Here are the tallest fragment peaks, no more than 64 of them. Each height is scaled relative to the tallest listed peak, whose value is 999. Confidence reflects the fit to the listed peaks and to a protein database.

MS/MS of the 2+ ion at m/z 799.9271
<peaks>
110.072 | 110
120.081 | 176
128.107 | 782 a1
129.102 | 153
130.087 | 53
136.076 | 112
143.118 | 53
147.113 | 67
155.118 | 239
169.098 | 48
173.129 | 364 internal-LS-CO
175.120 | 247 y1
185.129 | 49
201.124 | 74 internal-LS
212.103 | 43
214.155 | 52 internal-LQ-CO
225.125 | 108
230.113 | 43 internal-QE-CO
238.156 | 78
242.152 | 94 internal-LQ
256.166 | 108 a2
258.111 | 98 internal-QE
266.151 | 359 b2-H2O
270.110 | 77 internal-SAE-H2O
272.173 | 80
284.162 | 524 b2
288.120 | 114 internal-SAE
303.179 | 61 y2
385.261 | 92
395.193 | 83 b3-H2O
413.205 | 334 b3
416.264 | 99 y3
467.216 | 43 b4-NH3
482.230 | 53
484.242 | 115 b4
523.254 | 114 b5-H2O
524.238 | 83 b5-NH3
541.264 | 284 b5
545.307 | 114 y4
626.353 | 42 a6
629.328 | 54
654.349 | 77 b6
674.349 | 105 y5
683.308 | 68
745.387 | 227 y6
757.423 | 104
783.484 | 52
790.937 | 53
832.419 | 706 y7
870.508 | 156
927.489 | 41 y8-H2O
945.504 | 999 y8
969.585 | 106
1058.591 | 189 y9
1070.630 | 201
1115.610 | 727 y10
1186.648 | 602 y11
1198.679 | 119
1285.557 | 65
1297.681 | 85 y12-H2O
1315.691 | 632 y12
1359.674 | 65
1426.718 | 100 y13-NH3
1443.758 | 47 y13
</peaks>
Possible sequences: {"(ac)-LQEAGILSAEELQR": 0.45}

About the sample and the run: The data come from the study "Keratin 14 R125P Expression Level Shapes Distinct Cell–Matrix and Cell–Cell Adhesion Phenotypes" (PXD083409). The sample was sourced from Homo sapiens. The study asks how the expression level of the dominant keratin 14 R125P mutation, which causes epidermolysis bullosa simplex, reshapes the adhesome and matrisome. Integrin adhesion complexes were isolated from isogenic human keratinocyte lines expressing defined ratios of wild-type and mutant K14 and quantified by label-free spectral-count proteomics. Recorded for this sample: material: integrin adhesion complexes from keratinocytes; time: 72 h culture; extract: DTBP-crosslinked integrin adhesion complex isolation, in-gel trypsin digestion. The protein sample was treated with trypsin for digestion. The experiment used Q Exactive HF as its mass spectrometer.